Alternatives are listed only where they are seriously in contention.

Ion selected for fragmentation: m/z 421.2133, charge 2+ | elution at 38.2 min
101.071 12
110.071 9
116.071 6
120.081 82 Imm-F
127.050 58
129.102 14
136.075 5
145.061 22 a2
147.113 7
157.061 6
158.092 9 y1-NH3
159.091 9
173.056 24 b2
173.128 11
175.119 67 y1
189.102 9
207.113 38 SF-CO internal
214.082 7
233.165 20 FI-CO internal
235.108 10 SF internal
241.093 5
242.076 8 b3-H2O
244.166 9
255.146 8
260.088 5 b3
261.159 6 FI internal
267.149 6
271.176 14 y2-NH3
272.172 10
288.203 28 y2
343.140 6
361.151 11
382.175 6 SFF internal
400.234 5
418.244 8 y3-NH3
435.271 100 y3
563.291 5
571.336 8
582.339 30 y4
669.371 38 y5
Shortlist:
#1 GDSFFIR	confident
Chemical formula: C39H56N10O11; Monoisotopic mass: 840.4130 Da; Precursor error: -1.1 ppm; Share of listed intensity explained: 70%; Bond coverage: 5 of 6; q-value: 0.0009; Protein match: Tight junction protein 2 (TJP2, Q9UDY2); Residues: 604-610; Residues whose order the peaks leave open: G1-D2

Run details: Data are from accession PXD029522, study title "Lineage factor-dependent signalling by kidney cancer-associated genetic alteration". Sample source (organism): Homo sapiens. Sample conditions: material: cells; health: clear cell renal cell carcinoma; treatment: anti-PAX8 pull-down. The protein sample was treated with trypsin for digestion. MS instrument: Q Exactive | fragmentation: HCD.